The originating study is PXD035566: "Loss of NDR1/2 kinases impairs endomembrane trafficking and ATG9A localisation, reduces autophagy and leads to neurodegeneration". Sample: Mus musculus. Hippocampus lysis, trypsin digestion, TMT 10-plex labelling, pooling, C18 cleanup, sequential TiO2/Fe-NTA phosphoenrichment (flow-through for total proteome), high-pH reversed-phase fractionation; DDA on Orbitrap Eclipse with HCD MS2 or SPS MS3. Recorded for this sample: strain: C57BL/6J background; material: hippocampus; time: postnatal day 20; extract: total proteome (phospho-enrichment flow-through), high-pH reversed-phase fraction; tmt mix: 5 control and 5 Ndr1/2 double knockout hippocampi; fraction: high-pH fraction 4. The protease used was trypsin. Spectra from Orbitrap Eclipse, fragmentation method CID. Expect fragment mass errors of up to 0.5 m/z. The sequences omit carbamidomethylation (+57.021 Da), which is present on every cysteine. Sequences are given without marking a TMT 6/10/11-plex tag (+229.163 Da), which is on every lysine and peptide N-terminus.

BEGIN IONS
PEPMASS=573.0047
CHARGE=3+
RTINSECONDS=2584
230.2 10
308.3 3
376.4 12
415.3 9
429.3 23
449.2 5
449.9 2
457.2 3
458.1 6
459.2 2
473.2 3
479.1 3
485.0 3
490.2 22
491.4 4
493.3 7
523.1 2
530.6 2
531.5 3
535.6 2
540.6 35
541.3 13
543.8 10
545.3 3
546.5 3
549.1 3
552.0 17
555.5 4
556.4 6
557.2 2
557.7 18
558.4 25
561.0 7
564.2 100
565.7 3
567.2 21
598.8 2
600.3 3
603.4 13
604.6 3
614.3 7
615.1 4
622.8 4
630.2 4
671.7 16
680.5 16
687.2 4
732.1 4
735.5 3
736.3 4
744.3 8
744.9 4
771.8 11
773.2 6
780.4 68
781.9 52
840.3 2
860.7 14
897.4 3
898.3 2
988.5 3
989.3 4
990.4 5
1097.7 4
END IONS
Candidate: QTRLEGAEINK, 99%
Modified residues: only the fixed ones
Precursor error: -0.8 ppm
Explained intensity: 29%
Source protein: Kinesin-like protein KIF2A (Kif2a, P28740)
Taxon: Mus musculus
Neutral mass: 1715.992 Da
Ion assignments: 429.3 (b5^2+); 490.2 (y2); 567.2 (prec-H2O^3+); 557.7 (b8^2+); 552.0 (y8^2+); 671.7 (b10^2+ or y10-H2O^2+); 680.5 (y10^2+); 860.7 (y6); 603.4 (y3); 376.4 (y1); 230.2 (b2^2+); 493.3 (b7^2+); 491.4 (y2 13C)